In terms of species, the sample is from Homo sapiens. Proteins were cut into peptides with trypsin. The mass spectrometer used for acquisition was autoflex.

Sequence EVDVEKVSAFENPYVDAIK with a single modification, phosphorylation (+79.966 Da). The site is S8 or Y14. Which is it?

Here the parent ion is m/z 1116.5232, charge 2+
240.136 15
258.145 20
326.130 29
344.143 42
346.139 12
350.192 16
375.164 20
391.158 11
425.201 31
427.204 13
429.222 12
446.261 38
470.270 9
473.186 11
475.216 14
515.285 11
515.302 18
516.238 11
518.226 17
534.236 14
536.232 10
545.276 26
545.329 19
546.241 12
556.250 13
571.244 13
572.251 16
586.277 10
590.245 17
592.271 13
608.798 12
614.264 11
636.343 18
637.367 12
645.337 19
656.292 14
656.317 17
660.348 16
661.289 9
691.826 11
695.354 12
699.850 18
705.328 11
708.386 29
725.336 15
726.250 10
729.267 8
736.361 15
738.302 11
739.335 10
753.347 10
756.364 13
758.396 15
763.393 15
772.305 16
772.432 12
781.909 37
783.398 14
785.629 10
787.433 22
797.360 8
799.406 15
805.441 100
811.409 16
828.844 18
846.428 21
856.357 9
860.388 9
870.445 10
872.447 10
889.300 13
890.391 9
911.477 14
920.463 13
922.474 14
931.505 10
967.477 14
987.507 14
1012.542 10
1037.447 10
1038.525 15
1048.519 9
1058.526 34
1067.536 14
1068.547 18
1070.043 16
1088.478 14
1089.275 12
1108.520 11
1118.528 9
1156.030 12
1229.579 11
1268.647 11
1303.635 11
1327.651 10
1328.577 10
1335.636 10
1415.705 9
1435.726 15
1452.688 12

It sits on S8: EVDVEKVS(ph)AFENPYVDAIK. Placement on S8 fits y6+ at 708.386, y7+ at 805.441 and b9+ at 1037.447; placement on Y14 does not.

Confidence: very strong
Ions assigned: 446.261: y4+, 545.329: y5+, 708.386: y6+, 805.441: y7+, 1048.519: y9+, 344.143: b3+, 572.251: b5+, 799.406: b7+, 1037.447: b9+, 787.433: y7-H2O+, 1335.636: y12-H3PO4+, 781.909: y14-H3PO4++, 846.428: y15-H3PO4++, 326.130: b3-H2O+, 425.201: b4-H2O+, 1067.536: precursor-H3PO4++, 375.164: internal NPY, 391.158: internal FEN, 475.216: internal PYVD